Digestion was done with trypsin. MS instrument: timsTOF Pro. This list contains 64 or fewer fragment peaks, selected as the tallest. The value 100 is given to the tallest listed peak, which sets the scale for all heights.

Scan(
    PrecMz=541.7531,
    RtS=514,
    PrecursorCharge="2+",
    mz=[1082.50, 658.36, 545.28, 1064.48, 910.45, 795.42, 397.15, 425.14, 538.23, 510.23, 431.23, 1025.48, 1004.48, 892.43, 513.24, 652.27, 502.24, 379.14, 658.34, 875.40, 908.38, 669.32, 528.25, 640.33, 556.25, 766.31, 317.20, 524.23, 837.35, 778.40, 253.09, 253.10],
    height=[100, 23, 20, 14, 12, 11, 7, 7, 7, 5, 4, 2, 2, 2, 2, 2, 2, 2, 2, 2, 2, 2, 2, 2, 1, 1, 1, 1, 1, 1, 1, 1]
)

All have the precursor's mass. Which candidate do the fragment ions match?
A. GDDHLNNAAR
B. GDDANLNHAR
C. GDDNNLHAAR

A.

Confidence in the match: 99%
Peak labels:
1082.50 → precursor
658.36 → y6
545.28 → y5
910.45 → y8
795.42 → y7
397.15 → a4
425.14 → b4
538.23 → b5
510.23 → a5
431.23 → y4
1025.48 → y9
892.43 → y8-H2O
513.24 → y9²⁺
652.27 → b6
908.38 → b9
528.25 → y5-NH3
766.31 → b7
317.20 → y3
837.35 → b8
778.40 → y7-NH3
253.09 → internal DH